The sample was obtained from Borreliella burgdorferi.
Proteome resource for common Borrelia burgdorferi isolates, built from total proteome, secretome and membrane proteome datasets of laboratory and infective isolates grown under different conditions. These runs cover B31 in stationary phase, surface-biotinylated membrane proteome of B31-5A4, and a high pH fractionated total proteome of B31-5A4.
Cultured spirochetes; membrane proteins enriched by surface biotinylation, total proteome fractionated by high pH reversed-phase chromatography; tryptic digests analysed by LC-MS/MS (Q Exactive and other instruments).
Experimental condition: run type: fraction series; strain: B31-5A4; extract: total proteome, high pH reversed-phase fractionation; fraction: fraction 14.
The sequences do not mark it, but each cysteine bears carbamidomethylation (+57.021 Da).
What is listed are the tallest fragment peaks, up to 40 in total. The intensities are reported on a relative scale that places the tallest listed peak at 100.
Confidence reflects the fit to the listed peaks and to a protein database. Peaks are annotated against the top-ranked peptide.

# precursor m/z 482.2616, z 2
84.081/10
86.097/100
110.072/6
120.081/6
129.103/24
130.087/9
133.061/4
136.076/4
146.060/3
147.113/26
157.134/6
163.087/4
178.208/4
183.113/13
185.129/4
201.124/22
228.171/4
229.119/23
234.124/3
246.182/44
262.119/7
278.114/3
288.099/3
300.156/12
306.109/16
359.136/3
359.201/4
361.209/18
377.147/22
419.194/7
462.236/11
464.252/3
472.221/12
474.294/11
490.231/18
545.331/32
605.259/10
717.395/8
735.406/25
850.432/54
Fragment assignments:
imm. L/I: 86.097
y1: 147.113
y1-H2O: 129.103
b3: 377.147
b4: 490.231
b4-H2O: 472.221
y4: 474.294
a4: 462.236
imm. K-NH3: 84.081
b5: 605.259
y1-NH3: 130.087
b2: 262.119
imm. F: 120.081
a2: 234.124
b3-H2O: 359.136
Putative IDs: {"NFDLN(deam)VLK": "confident, 98%"}
Elemental formula: C44H70N10O14
Explained intensity: 45%